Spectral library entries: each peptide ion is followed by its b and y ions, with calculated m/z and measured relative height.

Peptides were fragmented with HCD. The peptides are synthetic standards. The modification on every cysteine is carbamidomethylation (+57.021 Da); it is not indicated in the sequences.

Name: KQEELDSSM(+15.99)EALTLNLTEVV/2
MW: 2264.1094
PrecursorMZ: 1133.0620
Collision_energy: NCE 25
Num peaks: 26
118.086 3 y1+
217.155 20 y2+
346.197 8 y3+
386.203 7 b3+
447.245 22 y4+
515.246 10 b4+
560.329 12 y5+
628.330 23 b5+
674.372 23 y6+
689.314 5 b12++
739.838 14 b13++
743.357 20 b6+
796.380 14 b14++
830.389 8 b7+
853.401 40 b15++
888.504 17 y8+
909.943 100 b16++
917.421 10 b8+
960.467 38 b17++
1024.988 58 b18++
1064.456 8 b9+
1074.522 77 b19++
1193.499 14 b10+
1264.536 16 b11+
1377.620 28 b12+
1478.668 10 b13+

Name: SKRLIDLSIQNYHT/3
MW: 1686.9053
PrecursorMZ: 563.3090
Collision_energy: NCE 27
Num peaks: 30
120.066 3 y1+
257.124 28 y2+
299.705 9 b5++
331.648 14 y5++
357.219 47 b6++
372.235 3 b3+
388.190 26 y6++
413.761 47 b7++
420.188 14 y3+
431.706 7 y7++
457.277 69 b8++
485.319 5 b4+
488.248 7 y8++
513.819 31 b9++
534.231 47 y4+
577.848 17 b10++
598.404 19 b5+
634.870 12 b11++
662.289 100 y5+
713.430 43 b6+
716.401 9 b12++
736.896 5 y12++
775.373 45 y6+
784.931 2 b13++
826.515 28 b7+
862.405 41 y7+
913.547 47 b8+
975.489 9 y8+
1026.631 12 b9+
1090.516 3 y9+

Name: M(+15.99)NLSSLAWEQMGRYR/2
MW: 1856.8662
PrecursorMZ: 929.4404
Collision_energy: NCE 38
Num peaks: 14
175.119 100 y1+
262.086 93 b2+
338.182 50 y2+
375.170 57 b3+
563.267 29 y8++
655.327 29 y10++
698.843 29 y11++
742.359 21 y12++
810.404 29 y6+
855.923 57 y14++
939.447 21 y7+
1125.526 43 y8+
1196.563 50 y9+
1396.679 29 y11+

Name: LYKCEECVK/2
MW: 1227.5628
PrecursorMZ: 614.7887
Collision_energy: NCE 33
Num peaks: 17
147.113 40 y1+
246.181 14 y2+
277.155 13 b2+
406.212 21 y3+
476.715 79 y7++
492.202 5 b7++
535.254 15 y4+
558.247 52 y8++
565.280 8 b4+
664.297 22 y5+
694.323 3 b5+
823.365 4 b6+
824.328 100 y6+
952.423 78 y7+
983.396 10 b7+
1082.464 7 b8+
1115.486 10 y8+